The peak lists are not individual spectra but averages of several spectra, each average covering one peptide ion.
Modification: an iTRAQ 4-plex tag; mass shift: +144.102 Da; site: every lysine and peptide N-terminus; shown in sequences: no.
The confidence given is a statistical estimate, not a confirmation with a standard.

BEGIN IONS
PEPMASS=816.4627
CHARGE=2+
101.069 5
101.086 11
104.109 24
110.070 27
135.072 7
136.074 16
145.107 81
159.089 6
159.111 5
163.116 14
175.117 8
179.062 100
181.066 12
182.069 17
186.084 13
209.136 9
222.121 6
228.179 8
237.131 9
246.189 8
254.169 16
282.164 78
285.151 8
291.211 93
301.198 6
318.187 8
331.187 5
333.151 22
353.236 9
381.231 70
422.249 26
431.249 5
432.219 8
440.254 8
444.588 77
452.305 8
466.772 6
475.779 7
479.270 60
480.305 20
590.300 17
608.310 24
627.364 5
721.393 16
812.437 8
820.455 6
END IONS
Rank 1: HVVFGQVIEGMK, 99%
Chemical formula: C69[13C]6H122N18[15N]2O18S
Calculated monoisotopic mass: 1630.9109 Da
Protein: Peptidyl-prolyl cis-trans isomerase CYP20-3, chloroplastic (CYP20-3, P34791)
Residues: 217-228
Taxon: Arabidopsis thaliana
Stretches of unproven order: V3-F4, G5-Q6
Identified fragments: 101.069 is imm. Q; 110.070 is imm. H; 145.107 is whole tag; 186.084 is internal GQ; 254.169 is a1; 282.164 is b1; 285.151 is internal GQV; 291.211 is y1; 333.151 is internal FGQ; 353.236 is a2; 381.231 is b2; 422.249 is y2; 432.219 is internal VFGQ; 452.305 is a3; 479.270 is y3; 590.300 is y4-H2O; 608.310 is y4; 627.364 is b4; 721.393 is y5; 812.437 is b6; 820.455 is y6

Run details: This one is from Arabidopsis thaliana. These are HCD spectra.